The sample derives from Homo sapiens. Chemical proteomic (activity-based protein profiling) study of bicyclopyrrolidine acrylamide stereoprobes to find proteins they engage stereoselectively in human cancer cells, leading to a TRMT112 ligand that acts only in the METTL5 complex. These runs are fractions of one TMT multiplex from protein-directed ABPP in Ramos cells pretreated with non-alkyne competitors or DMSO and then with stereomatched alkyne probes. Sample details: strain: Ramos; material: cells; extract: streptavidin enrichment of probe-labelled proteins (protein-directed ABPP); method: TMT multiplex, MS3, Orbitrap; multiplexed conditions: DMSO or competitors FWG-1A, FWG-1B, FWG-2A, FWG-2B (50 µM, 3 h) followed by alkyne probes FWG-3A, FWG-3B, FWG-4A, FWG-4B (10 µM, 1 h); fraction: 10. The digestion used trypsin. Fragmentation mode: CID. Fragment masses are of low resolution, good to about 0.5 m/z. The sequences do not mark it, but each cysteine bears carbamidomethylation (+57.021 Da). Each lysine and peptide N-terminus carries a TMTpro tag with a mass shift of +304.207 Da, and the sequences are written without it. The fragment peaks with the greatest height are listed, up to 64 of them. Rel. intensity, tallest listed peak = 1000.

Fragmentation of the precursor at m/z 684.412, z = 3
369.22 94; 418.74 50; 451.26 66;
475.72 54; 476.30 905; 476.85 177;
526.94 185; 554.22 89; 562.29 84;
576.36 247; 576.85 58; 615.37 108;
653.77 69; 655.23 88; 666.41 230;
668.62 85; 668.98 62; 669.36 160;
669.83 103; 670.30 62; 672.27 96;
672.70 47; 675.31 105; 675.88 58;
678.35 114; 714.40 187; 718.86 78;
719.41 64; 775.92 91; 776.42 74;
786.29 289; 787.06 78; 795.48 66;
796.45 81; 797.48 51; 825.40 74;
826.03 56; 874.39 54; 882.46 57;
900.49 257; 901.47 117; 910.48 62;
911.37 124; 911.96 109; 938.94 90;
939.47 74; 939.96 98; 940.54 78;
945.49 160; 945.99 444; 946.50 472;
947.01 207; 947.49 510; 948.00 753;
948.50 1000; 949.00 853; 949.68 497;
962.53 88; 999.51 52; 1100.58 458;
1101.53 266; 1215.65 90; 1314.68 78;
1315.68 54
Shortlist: {"KVDTVWVNVGGLR": 0.99}
Modifications: only the fixed ones | Formula: C81[13C]14H157N21[15N]4O24 | Calculated monoisotopic mass: 2050.2184 Da | Cleavages seen: 11 of 12 | Protein match: tRNA (guanine(6)-N(2))-methyltransferase THUMP3 (THUMPD3, Q9BV44) | Protein positions: 464-476 | Protein's organism: Homo sapiens
Identified fragments: y6 (615.37), y7 (714.40), y8 (900.49), y9 (999.51), y10 (1100.58), y11 (1215.65), y12 (1314.68), b1^2+ (369.22), b2^2+ (418.74), b3^2+ (476.30), b4^2+ (526.94), b5^2+ (576.36), b6^2+ (669.36), b7^2+ (718.86), b8^2+ (775.92), b9^2+ (825.40), b11^2+ (882.46), b12^2+ (938.94), p-18^3+ (678.35), y8 isotope (901.47), y10 isotope (1101.53), y12 isotope (1315.68)